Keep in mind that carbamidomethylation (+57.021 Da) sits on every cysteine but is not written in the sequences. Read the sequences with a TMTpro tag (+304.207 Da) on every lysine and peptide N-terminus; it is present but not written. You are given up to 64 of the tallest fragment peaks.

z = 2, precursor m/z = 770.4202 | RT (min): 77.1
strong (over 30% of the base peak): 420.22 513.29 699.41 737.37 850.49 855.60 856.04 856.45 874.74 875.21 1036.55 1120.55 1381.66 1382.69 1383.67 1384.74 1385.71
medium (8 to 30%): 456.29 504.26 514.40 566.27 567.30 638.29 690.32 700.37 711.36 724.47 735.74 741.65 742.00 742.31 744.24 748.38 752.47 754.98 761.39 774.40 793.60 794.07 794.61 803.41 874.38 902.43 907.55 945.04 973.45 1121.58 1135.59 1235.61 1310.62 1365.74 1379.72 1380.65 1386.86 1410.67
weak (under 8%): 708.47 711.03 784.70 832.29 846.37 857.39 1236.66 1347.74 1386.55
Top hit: DFAVIGEVTER
Chance of being right: 0.99
Also possible: none
Modified residues: only the fixed ones
Chemical formula: C62[13C]7H111N15[15N]2O22
Theoretical neutral mass: 1538.8265 Da
Mass error: -0.4 ppm
Share of listed intensity explained: 33%
Backbone bonds with an ion: 10 of 10
Protein: Mycodextranase (KY5_7912c, A0A291QM58)
Taxon: Streptomyces formicae
Measured neutral mass: 1538.826 Da
Annotated peaks:
- b(1), 420.22
- y(4), 504.26
- b(2), 567.30
- b(3), 638.29
- y(6), 690.32
- b(4), 737.37
- parent-H2O++, 761.39
- y(7), 803.41
- b(5), 850.49
- y(8), 902.43
- b(6), 907.55
- y(9), 973.45
- b(7), 1036.55
- y(10), 1120.55
- y(10) iso1, 1121.58
- b(8), 1135.59
- b(9), 1236.66
- b(10)-H2O, 1347.74
- b(10), 1365.74

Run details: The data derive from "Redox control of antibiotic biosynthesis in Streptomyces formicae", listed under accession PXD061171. The sample is from Streptomyces formicae. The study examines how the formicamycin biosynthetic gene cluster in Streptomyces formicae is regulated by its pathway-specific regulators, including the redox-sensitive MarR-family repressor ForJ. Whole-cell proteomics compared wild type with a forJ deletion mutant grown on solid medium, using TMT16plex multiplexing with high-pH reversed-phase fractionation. Recorded for this sample: material: whole-cell biomass; medium: SFM agar; time: 5 days growth. Digestion enzyme: trypsin. Note that the data were acquired on Orbitrap Eclipse with CID fragmentation. Fragment m/z values are accurate only to about 0.5.